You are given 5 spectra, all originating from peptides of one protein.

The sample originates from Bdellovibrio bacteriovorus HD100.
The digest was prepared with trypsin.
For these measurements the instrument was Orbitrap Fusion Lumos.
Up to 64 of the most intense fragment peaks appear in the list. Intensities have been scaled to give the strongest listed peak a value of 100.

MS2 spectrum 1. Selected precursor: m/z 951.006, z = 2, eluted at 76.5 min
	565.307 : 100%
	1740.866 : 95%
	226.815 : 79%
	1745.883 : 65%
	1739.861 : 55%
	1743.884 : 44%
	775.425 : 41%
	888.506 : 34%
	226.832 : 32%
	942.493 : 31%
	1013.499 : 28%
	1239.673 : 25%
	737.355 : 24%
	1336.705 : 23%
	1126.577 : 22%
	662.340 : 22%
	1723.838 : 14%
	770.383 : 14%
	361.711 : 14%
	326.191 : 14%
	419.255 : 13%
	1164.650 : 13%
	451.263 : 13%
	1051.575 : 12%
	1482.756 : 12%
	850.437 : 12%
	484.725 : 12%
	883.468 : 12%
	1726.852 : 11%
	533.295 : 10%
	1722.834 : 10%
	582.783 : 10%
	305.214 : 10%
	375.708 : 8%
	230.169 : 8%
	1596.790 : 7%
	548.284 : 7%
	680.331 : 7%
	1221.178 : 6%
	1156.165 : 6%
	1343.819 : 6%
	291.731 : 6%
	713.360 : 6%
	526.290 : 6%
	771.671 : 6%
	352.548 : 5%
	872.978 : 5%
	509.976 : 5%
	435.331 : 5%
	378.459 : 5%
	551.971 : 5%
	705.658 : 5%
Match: [TMTpro]-NNELLYLGDQYVR [99%]
Peak annotations: 565.31 [y4]; 775.43 [b4]; 888.51 [b5]; 942.49 [precursor-NH3²⁺]; 1013.50 [y8]; 1239.67 [y10]; 737.36 [y6]; 1336.71 [b9]; 1126.58 [y9]; 662.34 [b3]; 419.26 [b1]; 1164.65 [b7]; 1051.58 [b6]; 1482.76 [y12]; 850.44 [y7]; 533.30 [b2]; 305.21 [whole tag]; 548.28 [y4-NH3]; 680.33 [y5]

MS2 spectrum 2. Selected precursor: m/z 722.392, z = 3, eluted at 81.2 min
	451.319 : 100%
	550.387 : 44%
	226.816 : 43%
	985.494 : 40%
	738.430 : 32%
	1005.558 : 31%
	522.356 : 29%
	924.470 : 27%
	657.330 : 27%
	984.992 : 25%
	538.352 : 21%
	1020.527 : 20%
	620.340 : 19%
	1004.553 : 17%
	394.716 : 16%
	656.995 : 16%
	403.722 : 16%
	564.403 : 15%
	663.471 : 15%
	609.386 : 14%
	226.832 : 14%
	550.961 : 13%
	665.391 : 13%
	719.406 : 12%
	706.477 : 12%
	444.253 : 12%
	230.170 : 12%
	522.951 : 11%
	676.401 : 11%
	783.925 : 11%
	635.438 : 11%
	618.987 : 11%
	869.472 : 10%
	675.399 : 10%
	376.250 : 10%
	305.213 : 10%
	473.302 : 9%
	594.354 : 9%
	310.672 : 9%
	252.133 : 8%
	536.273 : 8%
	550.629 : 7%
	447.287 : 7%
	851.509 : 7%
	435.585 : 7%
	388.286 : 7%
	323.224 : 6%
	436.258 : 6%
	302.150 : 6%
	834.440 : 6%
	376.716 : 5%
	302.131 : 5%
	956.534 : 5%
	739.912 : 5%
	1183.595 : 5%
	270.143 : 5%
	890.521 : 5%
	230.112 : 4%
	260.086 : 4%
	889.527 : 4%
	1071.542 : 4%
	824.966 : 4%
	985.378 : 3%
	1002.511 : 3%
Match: [TMTpro]-AAFASGDFATALEASK[TMTpro] [99%]
Peak annotations: 451.32 [y1]; 738.43 [y4]; 924.47 [b7]; 538.35 [y2]; 609.39 [y3]; 665.39 [b4]; 376.25 [b1]; 305.21 [whole tag]; 594.35 [b3]; 447.29 [b2]; 851.51 [y5]; 260.09 [SGD internal]; 1071.54 [b8]
Looks chimeric with: [TMTpro]-ALADITDPATGAVIVK[TMTpro] (3+, m/z 721.77): 550.39 [y2]; 663.47 [y3]; 675.40 [b4]; 889.53 [b6]; 1004.55 [b7]

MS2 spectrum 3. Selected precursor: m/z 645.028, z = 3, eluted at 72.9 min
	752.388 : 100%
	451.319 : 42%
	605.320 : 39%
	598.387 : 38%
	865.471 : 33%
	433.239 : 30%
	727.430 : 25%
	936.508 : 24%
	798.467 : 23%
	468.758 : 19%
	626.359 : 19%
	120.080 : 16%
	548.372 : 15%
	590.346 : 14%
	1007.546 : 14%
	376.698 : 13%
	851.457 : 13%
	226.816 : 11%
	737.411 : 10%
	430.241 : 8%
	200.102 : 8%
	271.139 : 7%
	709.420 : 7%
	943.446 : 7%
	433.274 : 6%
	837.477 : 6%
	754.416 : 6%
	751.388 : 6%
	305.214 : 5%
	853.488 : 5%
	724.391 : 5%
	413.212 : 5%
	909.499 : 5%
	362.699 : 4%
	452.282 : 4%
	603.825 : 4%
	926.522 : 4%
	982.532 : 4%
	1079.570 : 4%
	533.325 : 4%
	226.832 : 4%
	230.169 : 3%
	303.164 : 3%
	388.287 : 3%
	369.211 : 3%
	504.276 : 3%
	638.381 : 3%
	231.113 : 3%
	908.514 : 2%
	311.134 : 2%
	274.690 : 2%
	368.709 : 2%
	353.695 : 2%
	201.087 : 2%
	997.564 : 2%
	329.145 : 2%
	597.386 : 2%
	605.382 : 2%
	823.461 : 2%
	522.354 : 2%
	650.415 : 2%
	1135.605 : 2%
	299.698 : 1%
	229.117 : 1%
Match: [TMTpro]-QGDFLAAQAEFK[TMTpro] [99%]
Peak annotations: 752.39 [b4]; 451.32 [y1]; 605.32 [b3]; 598.39 [y2]; 865.47 [b5]; 727.43 [y3]; 936.51 [b6]; 798.47 [y4]; 120.08 [imm(F)]; 1007.55 [b7]; 200.10 [AQ internal]; 271.14 [AAQ internal]; 709.42 [y3-H2O]; 433.27 [b1]; 837.48 [a5]; 305.21 [whole tag]; 724.39 [a4]; 909.50 [y5-NH3]; 926.52 [y5]; 908.51 [y5-H2O]; 311.13 [QAE-H2O internal]; 201.09 [AE internal]; 997.56 [y6]; 329.15 [QAE internal]; 1135.61 [b8]; 299.70 [y2²⁺]
Looks chimeric with: [TMTpro]-DLGFNVEVQPVPGTR (3+, m/z 644.69): 430.24 [y4]; 533.33 [b2]; 590.35 [b3]; 626.36 [y6]; 737.41 [b4]; 754.42 [y7]; 851.46 [b5]; 853.49 [y8]; 982.53 [y9]; 1079.57 [b7]

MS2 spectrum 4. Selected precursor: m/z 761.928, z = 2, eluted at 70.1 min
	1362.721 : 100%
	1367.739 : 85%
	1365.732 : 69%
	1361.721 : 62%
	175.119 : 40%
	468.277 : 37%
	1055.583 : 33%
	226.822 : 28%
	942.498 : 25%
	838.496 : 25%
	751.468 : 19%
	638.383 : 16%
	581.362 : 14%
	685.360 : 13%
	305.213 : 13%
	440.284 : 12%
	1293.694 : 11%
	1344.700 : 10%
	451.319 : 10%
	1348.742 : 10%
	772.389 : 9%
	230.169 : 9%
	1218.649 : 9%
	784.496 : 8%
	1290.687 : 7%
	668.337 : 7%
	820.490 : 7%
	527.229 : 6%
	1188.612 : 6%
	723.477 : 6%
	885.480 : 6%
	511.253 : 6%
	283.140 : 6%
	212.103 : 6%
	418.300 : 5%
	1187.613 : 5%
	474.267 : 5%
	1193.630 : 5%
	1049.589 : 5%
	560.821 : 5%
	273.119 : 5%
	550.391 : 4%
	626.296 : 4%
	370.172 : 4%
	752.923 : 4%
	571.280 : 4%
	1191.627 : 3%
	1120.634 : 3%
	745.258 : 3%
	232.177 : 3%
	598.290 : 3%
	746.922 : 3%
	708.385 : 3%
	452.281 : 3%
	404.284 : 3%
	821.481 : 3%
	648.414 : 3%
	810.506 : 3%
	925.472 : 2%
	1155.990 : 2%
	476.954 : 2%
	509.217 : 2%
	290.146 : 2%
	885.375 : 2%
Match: [TMTpro]-YLGLSPNALDR [99%]
Peak annotations: 175.12 [y1]; 468.28 [b1]; 1055.58 [y10]; 942.50 [y9]; 838.50 [b5]; 751.47 [b4]; 638.38 [b3]; 581.36 [b2]; 685.36 [y6]; 305.21 [whole tag]; 440.28 [a1]; 1348.74 [b10]; 772.39 [y7]; 668.34 [y6-NH3]; 820.49 [b5-H2O]; 723.48 [a4]; 885.48 [y8]; 511.25 [PNALD internal]; 283.14 [PNA internal]; 474.27 [y4]; 1049.59 [b7]; 273.12 [y2-NH3]; 370.17 [SPNA internal]; 752.92 [precursor-H2O²⁺]; 571.28 [y5-NH3]; 1120.63 [b8]; 810.51 [a5]; 925.47 [y9-NH3]; 290.15 [y2]

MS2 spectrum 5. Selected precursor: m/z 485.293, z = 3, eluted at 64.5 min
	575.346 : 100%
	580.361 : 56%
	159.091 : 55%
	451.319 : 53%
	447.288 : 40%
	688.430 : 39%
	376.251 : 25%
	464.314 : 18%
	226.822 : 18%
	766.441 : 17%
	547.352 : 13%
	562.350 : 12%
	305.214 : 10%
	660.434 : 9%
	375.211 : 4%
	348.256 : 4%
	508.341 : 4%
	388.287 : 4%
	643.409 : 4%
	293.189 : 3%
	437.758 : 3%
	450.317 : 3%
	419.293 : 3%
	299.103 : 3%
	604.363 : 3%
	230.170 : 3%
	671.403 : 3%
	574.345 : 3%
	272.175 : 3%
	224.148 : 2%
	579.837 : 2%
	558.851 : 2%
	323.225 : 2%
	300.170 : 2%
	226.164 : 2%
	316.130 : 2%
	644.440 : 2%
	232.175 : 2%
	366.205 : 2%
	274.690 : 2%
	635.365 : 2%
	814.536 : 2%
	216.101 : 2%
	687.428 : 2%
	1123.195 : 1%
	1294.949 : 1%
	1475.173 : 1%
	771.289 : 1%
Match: [TMTpro]-AAQLWEK[TMTpro] [99%]
Peak annotations: 575.35 [b3]; 580.36 [y2]; 159.09 [imm(W)]; 451.32 [y1]; 447.29 [b2]; 688.43 [b4]; 376.25 [b1]; 766.44 [y3]; 547.35 [a3]; 562.35 [y2-H2O]; 305.21 [whole tag]; 660.43 [a4]; 375.21 [y3-NH3²⁺]; 348.26 [a1]; 419.29 [a2]; 671.40 [b4-NH3]; 272.18 [LW-CO internal]; 300.17 [LW internal]; 226.16 [y1²⁺]; 316.13 [WE internal]

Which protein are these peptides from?
Uncharacterized protein (Bd0075, Q6MRK3).

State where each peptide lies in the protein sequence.
AAQLWEK (371-377), NNELLYLGDQYVR (509-521), QGDFLAAQAEFK (522-533), AAFASGDFATALEASK (840-855), YLGLSPNALDR (959-969).

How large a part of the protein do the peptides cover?
That is 59 of 981 residues, so 6%.